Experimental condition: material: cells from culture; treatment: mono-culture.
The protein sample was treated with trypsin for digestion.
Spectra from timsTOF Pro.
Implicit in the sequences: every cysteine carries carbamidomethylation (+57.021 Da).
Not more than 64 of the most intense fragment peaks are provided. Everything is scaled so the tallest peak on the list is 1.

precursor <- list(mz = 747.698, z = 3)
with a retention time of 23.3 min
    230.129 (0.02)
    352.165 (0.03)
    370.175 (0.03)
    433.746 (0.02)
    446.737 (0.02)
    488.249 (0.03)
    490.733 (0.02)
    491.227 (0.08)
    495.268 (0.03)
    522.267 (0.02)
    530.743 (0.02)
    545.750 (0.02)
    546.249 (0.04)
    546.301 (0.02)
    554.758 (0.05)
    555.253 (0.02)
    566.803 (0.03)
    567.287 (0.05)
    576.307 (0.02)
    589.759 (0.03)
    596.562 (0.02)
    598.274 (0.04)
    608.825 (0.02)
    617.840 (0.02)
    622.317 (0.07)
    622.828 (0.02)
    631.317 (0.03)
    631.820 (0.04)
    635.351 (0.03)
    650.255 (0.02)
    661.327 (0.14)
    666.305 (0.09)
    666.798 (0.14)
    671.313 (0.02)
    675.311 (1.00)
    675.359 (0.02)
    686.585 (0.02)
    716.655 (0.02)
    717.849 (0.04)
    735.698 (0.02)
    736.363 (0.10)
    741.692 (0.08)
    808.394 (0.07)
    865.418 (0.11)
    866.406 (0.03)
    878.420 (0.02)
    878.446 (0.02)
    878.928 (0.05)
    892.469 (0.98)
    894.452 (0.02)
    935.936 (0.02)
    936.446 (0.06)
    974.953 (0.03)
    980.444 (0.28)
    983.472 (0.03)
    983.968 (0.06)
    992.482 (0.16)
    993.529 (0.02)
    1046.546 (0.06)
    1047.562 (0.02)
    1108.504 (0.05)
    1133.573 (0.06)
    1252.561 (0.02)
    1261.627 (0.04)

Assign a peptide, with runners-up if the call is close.
AWIDLHGVPGSQN(deam)GFDNSGLR (98%)

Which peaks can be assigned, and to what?
546.301  y5
661.327  y6
808.394  y7
865.418  y8
980.444  y9
490.733  y9^2
1108.504  y10
554.758  y10^2
598.274  y11^2
1252.561  y12
675.311  y13^2
878.420  y17^2
935.936  y18^2
992.482  y19^2
892.469  b8
446.737  b8^2
495.268  b9^2
1046.546  b10
1133.573  b11
567.287  b11^2
1261.627  b12
631.317  b12^2
545.750  y10-18^2
546.249  y10-17^2
589.759  y11-17^2
666.305  y13-18^2
666.798  y13-17^2
983.472  y19-18^2
983.968  y19-17^2
622.317  b12-18^2
230.129  a2
741.692  prec-18^3
370.175  int. PGSQ
878.928  y17^2 M+1

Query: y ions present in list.
y5, y6, y7, y8, y9, y10, y11, y12, y13, y17, y18 and y19.

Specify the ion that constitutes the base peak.
The signal at m/z 675.311 is annotated y13^2: the last 13 residues (PGSQNGFDNSGLR), charge 2+.